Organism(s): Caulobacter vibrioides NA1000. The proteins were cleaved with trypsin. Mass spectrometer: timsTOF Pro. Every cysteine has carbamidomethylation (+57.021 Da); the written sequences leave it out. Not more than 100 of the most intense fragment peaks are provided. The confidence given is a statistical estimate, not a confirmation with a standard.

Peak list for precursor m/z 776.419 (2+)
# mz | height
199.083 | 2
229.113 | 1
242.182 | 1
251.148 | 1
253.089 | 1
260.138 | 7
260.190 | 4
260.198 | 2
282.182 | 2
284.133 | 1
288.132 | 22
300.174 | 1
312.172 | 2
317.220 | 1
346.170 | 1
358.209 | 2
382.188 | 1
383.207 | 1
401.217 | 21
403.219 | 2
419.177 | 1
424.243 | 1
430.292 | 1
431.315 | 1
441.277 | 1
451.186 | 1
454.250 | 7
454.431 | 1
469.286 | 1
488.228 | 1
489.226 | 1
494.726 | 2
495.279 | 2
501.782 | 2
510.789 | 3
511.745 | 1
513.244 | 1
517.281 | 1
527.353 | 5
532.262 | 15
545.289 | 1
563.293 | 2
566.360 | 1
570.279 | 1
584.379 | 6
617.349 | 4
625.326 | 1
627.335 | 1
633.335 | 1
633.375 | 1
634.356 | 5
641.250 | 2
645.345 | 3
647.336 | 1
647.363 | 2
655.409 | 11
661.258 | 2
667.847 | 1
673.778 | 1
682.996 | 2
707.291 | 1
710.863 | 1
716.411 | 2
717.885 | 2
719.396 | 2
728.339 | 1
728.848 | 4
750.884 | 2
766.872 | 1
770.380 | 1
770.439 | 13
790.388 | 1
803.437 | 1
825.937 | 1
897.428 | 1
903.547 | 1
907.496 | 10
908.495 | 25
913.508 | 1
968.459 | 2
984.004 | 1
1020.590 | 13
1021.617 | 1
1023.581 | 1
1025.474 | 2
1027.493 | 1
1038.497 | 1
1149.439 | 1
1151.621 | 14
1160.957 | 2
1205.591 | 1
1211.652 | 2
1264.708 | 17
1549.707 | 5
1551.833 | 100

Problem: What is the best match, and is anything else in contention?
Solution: {"TWLMIHDAGPLGLK": "99%"}

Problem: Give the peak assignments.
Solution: p 1551.833, b2 288.132, b3 401.217, y12 1264.708, b4 532.262, y11 1151.621, y8 770.439, y10 1020.590, y7 655.409, y9 907.496, a2 260.138, y9^2 454.250, y6 584.379, y5 527.353, a5 617.349, b5 645.345, y10^2 510.789, y2 260.198, b8 968.459, y10-H2O^2 501.782, b9 1025.474, b3-H2O 383.207, b9^2 513.244, b5-H2O 627.335, b7 897.428, y3 317.220, internal-MIH 382.188, internal-IH 251.148

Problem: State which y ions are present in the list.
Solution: y2, y3, y5, y6, y7, y8, y9, y10, y11 and y12.

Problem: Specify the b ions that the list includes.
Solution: b2, b3, b4, b5, b7, b8 and b9.

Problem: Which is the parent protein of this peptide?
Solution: DUF2336 domain-containing protein (CCNA_02408, A0A0H3CC06), residues 287 to 300.